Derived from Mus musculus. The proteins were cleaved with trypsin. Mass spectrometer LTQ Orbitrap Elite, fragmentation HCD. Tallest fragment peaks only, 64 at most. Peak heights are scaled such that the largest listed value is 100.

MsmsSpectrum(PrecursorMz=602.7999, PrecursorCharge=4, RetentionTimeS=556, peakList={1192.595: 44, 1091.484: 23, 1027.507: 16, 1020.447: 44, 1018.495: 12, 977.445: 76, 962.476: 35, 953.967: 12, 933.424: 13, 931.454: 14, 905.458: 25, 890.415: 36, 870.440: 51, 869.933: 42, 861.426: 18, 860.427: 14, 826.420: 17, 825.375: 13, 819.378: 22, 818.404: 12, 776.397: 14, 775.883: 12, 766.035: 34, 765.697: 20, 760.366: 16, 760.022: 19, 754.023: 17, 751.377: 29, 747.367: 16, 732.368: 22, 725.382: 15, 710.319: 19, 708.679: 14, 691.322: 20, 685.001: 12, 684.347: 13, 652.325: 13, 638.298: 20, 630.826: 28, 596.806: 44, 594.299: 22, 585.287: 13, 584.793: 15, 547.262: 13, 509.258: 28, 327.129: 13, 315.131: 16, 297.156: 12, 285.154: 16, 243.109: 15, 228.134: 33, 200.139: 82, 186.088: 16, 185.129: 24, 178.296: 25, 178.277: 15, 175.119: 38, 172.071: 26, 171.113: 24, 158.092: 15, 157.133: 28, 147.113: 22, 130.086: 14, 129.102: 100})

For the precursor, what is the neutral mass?
Neutral mass: 2407.170 Da; formula: (m/z − 1.00728) × 4.

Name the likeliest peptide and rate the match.
  IGNAENASTTKEPSEKLESTSSK (0.99)

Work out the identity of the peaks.
129.102	y_1-H2O+
130.086	y_1-NH3+
147.113	y_1+
171.113	b_2+
243.109	internal-GNA
285.154	b_3+
315.131	internal-NAE
509.258	y_5+
596.806	y_11++
638.298	y_6+
652.325	y_12-H2O++
685.001	y_19+++
708.679	y_20+++
725.382	y_13++
751.377	y_7+
765.697	y_22+++
766.035	y_22+++ isotope
826.420	y_15++
861.426	y_16-NH3++
869.933	y_16++
870.440	y_16++ isotope
905.458	y_17++
953.967	y_18-NH3++
962.476	y_18++
1018.495	y_19-NH3++
1192.595	y_11+

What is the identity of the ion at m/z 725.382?
The signal at m/z 725.382 is annotated y_13++: the last 13 residues (KEPSEKLESTSSK), charge 2+.

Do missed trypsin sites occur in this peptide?
2: after K11 and K16.